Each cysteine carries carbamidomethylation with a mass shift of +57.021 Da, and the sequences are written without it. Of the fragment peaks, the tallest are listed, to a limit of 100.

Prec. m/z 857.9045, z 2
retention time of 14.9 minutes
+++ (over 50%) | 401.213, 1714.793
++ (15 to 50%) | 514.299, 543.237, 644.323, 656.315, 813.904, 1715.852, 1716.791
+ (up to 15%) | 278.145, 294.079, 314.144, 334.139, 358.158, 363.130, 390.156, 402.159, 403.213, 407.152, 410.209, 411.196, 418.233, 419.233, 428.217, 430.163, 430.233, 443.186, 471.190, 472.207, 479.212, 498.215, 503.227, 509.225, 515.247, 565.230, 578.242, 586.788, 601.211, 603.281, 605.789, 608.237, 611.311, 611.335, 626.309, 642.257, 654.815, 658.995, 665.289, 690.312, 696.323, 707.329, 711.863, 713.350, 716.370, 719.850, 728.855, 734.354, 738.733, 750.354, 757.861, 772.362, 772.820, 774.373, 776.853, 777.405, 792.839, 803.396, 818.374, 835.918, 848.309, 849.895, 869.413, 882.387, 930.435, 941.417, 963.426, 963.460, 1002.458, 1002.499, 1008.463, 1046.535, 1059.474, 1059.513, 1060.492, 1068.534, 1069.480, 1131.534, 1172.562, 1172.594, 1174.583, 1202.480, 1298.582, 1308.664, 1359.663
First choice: IDENAIGNNMEIPER (prob. 0.99)
Modified residues: none; Theoretical neutral mass: 1713.7992 Da; Error: -2.8 ppm; Cleavages seen: 8 of 14; Protein's organism: Saccharomyces cerevisiae; Residues whose order the peaks leave open: I1-E3, M10-E11, P13-R15
Annotation: 358.158 -> b3, 401.213 -> y3, 472.207 -> b4, 514.299 -> y4, 543.237 -> b5, 586.788 -> y10^2, 626.309 -> y5-NH3, 656.315 -> b6, 696.323 -> b7-NH3, 713.350 -> b7, 774.373 -> y6, 792.839 -> y14-NH3^2, 941.417 -> b9, 1002.458 -> y8, 1059.474 -> y9, 1172.562 -> y10, 1714.793 -> prec

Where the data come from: Taxon: Saccharomyces cerevisiae. Vacuoles were isolated from wild-type and vps35 deletion Saccharomyces cerevisiae grown to stationary phase and analysed by label-free proteomics. The aim was to identify retromer cargoes that accumulate in vacuoles when the retromer subunit Vps35 is missing. Isolated vacuoles digested with the iST kit; label-free DDA-PASEF on a timsTOF Pro; searched against UniProt yeast with PEAKS Studio X at 1% FDR. Recorded for this sample: strain: BY4741; material: isolated vacuoles; genotype: vps35 deletion; time: stationary phase. Enzyme used for proteolysis: trypsin. Acquisition instrument: timsTOF Pro.